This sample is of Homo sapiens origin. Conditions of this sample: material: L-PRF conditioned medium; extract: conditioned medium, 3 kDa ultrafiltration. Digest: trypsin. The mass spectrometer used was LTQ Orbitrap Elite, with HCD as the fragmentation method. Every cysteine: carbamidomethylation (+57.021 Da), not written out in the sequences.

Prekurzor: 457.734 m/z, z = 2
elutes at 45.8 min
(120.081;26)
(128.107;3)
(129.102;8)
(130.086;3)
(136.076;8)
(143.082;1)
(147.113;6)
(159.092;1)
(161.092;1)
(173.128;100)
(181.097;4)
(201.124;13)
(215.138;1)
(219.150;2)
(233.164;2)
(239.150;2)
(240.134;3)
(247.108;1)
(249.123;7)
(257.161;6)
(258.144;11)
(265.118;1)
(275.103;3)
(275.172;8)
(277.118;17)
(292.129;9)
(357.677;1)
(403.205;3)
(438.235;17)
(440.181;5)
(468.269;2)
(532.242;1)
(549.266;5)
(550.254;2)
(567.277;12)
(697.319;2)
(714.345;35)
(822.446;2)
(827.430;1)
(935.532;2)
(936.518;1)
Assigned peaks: imm F at 120.081, y1-H2O at 129.102, y1-NH3 at 130.086, imm Y at 136.076, y1 at 147.113, a2 at 173.128, b2 at 201.124, internal FE-CO at 249.123, y2-H2O at 257.161, y2-NH3 at 258.144, y2 at 275.172, internal FE at 277.118, internal YQ at 292.129, y5++ at 357.677, y3 at 438.235, internal FEY at 440.181, y4-H2O at 549.266, y4-NH3 at 550.254, y4 at 567.277, y5-NH3 at 697.319, y5 at 714.345, y6 at 827.430
Best candidate: SLFEYQK
Estimated probability: 99%
Modified residues: none | Matched intensity: 89% | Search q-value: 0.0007 | Protein: Fibrinogen alpha chain (FGA, P02671) | Taxon: Homo sapiens | Precursor neutral mass: 913.453 Da | Termini: one end was not made by the enzyme